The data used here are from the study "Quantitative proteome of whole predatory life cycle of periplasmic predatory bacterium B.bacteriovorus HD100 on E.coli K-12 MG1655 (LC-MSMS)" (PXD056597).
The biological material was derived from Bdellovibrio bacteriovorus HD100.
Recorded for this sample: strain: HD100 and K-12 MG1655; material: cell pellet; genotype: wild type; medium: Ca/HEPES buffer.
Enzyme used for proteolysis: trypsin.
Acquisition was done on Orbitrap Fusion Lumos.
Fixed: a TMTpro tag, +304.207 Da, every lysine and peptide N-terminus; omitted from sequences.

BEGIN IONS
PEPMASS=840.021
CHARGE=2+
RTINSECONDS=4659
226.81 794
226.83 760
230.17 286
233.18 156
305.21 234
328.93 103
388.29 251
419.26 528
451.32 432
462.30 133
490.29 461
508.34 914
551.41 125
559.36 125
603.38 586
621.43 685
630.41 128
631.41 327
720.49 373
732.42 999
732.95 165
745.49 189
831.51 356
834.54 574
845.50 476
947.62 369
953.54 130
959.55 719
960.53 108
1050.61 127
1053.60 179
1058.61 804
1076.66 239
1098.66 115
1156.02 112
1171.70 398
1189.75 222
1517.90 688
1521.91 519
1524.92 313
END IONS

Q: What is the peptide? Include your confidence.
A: NALEINVLGK
Estimated confidence: 0.99

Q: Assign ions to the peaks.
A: b4 (732.42) | y2 (508.34) | b7 (1058.61) | b6 (959.55) | y3 (621.43) | b3 (603.38) | y5 (834.54) | b1 (419.26) | b5 (845.50) | b2 (490.29) | y1 (451.32) | b8 (1171.70) | y4 (720.49) | y6 (947.62) | parent-NH3++ (831.51) | y7 (1076.66) | whole tag (305.21) | y8 (1189.75) | a2 (462.30)